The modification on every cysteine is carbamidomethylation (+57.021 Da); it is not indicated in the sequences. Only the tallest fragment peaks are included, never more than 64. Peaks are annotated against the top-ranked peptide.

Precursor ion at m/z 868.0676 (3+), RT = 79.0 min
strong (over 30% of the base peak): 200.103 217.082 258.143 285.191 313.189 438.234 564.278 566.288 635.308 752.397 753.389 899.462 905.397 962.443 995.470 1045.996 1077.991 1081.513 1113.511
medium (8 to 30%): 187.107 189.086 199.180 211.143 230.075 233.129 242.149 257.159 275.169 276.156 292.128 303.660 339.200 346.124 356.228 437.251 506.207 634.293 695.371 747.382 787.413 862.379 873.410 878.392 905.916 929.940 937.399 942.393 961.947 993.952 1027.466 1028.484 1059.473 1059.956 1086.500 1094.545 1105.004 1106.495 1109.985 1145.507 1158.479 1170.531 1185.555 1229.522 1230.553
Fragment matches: 437.251 [y(3)] | 566.288 [y(4)] | 942.393 [y(7)] | 1170.531 [y(9)] | 937.399 [y(15)++] | 993.952 [y(16)++] | 1059.473 [y(17)++] | 1109.985 [y(18)++] | 1145.507 [y(19)++] | 1230.553 [y(21)++] | 200.103 [b(3)] | 313.189 [b(4)] | 257.159 [y(2)-NH3] | 878.392 [y(7)-CH4SO] | 961.947 [y(16)-CH4SO++] | 1027.466 [y(17)-CH4SO++] | 1077.991 [y(18)-CH4SO++] | 1113.511 [y(19)-CH4SO++] | 899.462 [b(10)-H2O] | 285.191 [a(4)] | 862.379 [prec-NH3+++] | 242.149 [internal-AGL] | 962.443 [y(16)-CH4SO++ 13C]
Top candidate: AAGLATMISTM(ox)RPDIDNM(ox)DEYVR
P(correct): 98%
Modifications: oxidation on M11 and oxidation on M18
Chemical formula: C107H176N30O39S3
Calculated mass: 2601.1873 Da
Mass error: -2.4 ppm
Backbone bonds with an ion: 11 of 22
Protein match: Splicing factor 3B subunit 1 (SF3B1, O75533)
Organism: Homo sapiens
Measured neutral mass: 2601.181 Da
Residues the ladder does not order: S9-D14, I15-D16, N17-D19, Y21-R23

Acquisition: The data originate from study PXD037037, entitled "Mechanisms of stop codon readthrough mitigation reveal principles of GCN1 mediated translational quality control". The study's record names Caenorhabditis elegans and Homo sapiens. Proteolysis was carried out with trypsin. Acquisition details: instrument Q Exactive HF, fragmentation HCD.